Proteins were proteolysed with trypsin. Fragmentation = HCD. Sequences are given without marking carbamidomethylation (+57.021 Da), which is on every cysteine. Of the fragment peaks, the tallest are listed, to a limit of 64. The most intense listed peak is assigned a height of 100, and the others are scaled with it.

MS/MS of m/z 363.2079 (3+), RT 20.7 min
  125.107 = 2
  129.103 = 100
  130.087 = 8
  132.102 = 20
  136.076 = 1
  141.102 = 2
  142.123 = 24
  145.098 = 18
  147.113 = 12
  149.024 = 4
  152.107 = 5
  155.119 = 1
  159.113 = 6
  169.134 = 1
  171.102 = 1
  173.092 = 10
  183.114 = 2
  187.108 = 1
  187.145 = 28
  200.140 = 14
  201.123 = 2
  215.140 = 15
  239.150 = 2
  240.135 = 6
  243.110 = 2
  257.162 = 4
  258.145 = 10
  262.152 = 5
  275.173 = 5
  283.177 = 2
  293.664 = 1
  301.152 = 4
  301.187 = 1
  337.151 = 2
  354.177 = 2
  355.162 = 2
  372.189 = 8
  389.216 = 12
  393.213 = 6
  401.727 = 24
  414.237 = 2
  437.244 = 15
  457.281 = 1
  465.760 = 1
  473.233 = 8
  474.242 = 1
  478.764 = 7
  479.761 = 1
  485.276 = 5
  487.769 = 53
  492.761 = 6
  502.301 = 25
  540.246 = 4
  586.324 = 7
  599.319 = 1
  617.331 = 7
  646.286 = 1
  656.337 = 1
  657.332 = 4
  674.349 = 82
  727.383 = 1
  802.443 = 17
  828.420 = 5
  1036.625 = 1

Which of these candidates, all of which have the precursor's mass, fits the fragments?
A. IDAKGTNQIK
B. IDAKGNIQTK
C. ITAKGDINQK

ITAKGDINQK, labeled C. Match counts for b and y ions: 7 for A, 4 for B and 13 for C.

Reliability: 0.99
Peak assignments:
  129.103 y(1)-H2O
  130.087 y(1)-NH3
  145.098 int(TA-CO)
  147.113 y(1)
  173.092 int(TA)
  187.145 a(2)
  200.140 int(AK)
  215.140 b(2)
  243.110 int(NQ)
  257.162 y(2)-H2O
  258.145 y(2)-NH3
  275.173 y(2)
  283.177 int(TAK-H2O)
  293.664 b(6)++
  301.152 int(KGD)
  301.187 int(TAK)
  372.189 y(3)-NH3
  389.216 y(3)
  393.213 y(7)-NH3++
  401.727 y(7)++
  414.237 int(KGDI)
  437.244 y(8)++
  478.764 y(9)-H2O++
  485.276 y(4)-NH3
  487.769 y(9)++
  502.301 y(4)
  586.324 b(6)
  599.319 y(5)-H2O
  617.331 y(5)
  656.337 y(6)-H2O
  674.349 y(6)
  802.443 y(7)